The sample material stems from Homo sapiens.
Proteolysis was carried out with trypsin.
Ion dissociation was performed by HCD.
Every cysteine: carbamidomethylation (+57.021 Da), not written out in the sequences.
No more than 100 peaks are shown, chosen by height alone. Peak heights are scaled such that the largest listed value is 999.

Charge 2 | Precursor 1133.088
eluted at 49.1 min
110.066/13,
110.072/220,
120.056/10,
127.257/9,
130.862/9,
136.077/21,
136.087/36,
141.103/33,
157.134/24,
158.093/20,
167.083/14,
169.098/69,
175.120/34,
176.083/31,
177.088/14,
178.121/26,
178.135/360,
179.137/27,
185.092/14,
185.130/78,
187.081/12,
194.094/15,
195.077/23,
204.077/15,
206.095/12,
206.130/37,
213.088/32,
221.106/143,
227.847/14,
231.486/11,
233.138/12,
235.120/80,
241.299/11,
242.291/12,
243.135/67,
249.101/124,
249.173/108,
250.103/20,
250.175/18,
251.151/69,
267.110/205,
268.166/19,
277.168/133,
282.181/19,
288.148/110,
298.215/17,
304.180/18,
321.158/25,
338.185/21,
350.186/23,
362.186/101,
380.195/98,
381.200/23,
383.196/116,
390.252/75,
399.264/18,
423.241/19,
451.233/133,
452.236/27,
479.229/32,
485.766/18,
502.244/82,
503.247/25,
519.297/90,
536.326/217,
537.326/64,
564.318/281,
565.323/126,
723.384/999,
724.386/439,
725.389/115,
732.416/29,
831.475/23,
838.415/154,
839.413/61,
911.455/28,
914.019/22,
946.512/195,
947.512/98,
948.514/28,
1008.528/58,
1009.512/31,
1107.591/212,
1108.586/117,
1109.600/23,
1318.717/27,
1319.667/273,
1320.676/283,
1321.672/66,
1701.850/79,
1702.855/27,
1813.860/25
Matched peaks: y_6 723.384; y_6 isotope 724.386; y_12 isotope 1320.676; b_5 564.318; y_12 1319.667; immonium H 110.072; a_5 536.326; y_10 1107.591; int(EH) 267.110; b_9 946.512; y_7 838.415; int(AIEH) 451.233; b_5 isotope 565.323; int(EH-18) 249.101; y_10 isotope 1108.586; int(PAVD) 383.196; y_6 2nd isotope 725.389; int(IEH-18) 362.186; int(IEH) 380.195; b_9 isotope 947.512; int(HP) 235.120; y_16 1701.850; b_2 185.130; int(PA) 169.098; int(IE) 243.135; y_12 2nd isotope 1321.672; a_5 isotope 537.326; y_7 isotope 839.413; y_9 1008.528; y_1 175.120; int(PA-28) 141.103; int(DP) 213.088; b_7 732.416; b_9 2nd isotope 948.514; y_17-17^2 911.455; int(AIEH) isotope 452.236; y_16 isotope 1702.855; y_2-17 321.158; a_2 157.134; b_8 831.475; int(IEH) isotope 381.200; y_2 338.185; immonium Y 136.077; y_1-17 158.093; int(EH-18) isotope 250.103; int(PAV) 268.166; b_3 298.215; int(DP-28) 185.092
Putative peptide: LAIEHPAVDPDVGIN[+0.9840]GVQTYR
Confidence: confident
Share of listed intensity explained: 75%
Bond coverage: 12 of 20
Source protein: Protocadherin-20 (PCDH20, Q8N6Y1)
Position in protein: 228-248
Organism: Homo sapiens
Precursor neutral mass: 2264.161 Da
Order taken from the database: L1-A2, E4-H5, P6-A7, P10-D11, G13-I14, G16-T19